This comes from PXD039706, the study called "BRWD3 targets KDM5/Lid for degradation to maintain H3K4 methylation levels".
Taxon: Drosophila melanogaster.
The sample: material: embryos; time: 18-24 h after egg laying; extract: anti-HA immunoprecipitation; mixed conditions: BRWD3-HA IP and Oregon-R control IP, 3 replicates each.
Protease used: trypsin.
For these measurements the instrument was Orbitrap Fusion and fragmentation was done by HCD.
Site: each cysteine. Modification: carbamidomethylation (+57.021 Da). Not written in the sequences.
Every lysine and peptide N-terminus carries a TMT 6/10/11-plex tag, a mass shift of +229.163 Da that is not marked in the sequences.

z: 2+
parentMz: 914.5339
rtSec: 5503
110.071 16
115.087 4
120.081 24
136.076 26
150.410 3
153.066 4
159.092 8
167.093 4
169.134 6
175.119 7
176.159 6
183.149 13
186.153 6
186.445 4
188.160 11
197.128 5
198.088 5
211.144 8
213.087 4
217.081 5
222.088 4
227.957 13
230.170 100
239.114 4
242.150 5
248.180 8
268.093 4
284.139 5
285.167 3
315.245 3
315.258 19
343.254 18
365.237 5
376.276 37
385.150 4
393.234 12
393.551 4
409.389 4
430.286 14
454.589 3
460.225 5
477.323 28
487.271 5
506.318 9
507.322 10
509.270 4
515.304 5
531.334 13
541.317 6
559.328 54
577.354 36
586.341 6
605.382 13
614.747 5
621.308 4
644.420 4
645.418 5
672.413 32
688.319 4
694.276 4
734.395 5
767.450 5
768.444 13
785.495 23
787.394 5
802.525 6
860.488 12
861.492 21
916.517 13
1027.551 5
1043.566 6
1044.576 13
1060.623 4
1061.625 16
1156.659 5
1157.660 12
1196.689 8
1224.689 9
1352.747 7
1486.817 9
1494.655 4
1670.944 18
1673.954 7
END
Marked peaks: 376.276 -> y1 +K; 477.323 -> y2 +T; 605.382 -> y3 +Q; 768.444 -> y4 +Y; 1043.566 -> y6 +QF; 1156.659 -> y7 +L; 343.254 -> b1 +L; 430.286 -> b2 +S; 559.328 -> b3 +E; 672.413 -> b4 +I; 785.495 -> b5 +L; 1060.623 -> b7 +QF; 541.317 -> b3-18; 315.258 -> a1; 531.334 -> a3; 644.420 -> a4; 120.081 -> imm. F; 136.076 -> imm. Y; 230.170 -> tag ion
Possible sequences: {"LSEILQFYQTK": "secure"}
Modified residues: only the fixed ones | Formula: C80[13C]8H140N16[15N]2O23 | Monoisotopic mass: 1827.0548 Da | Error: -0.8 ppm | Cleavages seen: 9 of 10 | Protein: Nopp140, isoform E (Nopp140, M9PFZ1) | Position in protein: 43-53